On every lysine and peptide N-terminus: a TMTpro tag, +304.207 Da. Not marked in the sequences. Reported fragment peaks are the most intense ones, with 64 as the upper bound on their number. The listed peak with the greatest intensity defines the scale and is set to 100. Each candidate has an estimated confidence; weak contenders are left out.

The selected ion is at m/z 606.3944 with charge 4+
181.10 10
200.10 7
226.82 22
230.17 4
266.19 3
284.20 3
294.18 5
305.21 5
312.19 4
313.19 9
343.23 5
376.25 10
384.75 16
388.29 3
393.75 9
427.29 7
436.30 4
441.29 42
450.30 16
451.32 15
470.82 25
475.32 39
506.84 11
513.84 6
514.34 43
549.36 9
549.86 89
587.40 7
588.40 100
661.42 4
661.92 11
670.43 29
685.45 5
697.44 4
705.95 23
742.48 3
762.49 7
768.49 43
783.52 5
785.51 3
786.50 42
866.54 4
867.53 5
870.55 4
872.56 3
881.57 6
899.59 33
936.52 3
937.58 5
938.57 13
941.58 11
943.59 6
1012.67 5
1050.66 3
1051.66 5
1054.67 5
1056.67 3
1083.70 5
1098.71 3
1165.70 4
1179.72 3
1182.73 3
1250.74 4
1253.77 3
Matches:
1. AVIPTIIAQIASGKK - 99%
Modified residues: only the fixed ones
Monoisotopic mass: 2421.5505 Da
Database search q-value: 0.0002
Protein match: Probable UDP-glucose 4-epimerase (Bd1678, Q6MMF5)
Order not shown by the fragments: Q9-I10, G13-K14
Interpreted peaks:
181.10 10 ?
200.10 7 int AQ
226.82 22 ?
230.17 4 ?
266.19 3 ?
284.20 3 ?
294.18 5 int IPT-H2O
305.21 5 cleaved tag
312.19 4 int IPT
313.19 9 int IAQ
343.23 5 y4³⁺
376.25 10 b1
384.75 16 ?
388.29 3 ?
393.75 9 ?
427.29 7 ?
436.30 4 ?
441.29 42 ?
450.30 16 ?
451.32 15 y1
470.82 25 y3²⁺
475.32 39 b2
506.84 11 ?
513.84 6 ?
514.34 43 y4²⁺
549.36 9 ?
549.86 89 y5²⁺
587.40 7 ?
588.40 100 b3
661.42 4 y7-H2O²⁺
661.92 11 y7-NH3²⁺
670.43 29 y7²⁺
685.45 5 b4
697.44 4 y8-NH3²⁺
705.95 23 y8²⁺
742.48 3 ?
762.49 7 y9²⁺
768.49 43 b5-H2O
783.52 5 ?
785.51 3 ?
786.50 42 b5
866.54 4 ?
867.53 5 ?
870.55 4 ?
872.56 3 ?
881.57 6 b6-H2O
899.59 33 b6
936.52 3 ?
937.58 5 ?
938.57 13 ?
941.58 11 ?
943.59 6 ?
1012.67 5 b7
1050.66 3 ?
1051.66 5 ?
1054.67 5 ?
1056.67 3 ?
1083.70 5 b8
1098.71 3 y5
1165.70 4 ?
1179.72 3 ?
1182.73 3 ?
1250.74 4 ?
1253.77 3 ?

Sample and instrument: The sample was obtained from Bdellovibrio bacteriovorus HD100. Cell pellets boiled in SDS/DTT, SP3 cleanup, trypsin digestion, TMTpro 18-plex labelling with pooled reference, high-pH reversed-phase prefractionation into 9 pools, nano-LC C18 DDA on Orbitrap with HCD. Sample details: strain: HD100 and K-12 MG1655; material: cell pellet; genotype: wild type; medium: Ca/HEPES buffer. The peptides result from digestion with trypsin. MS instrument: Orbitrap Fusion Lumos.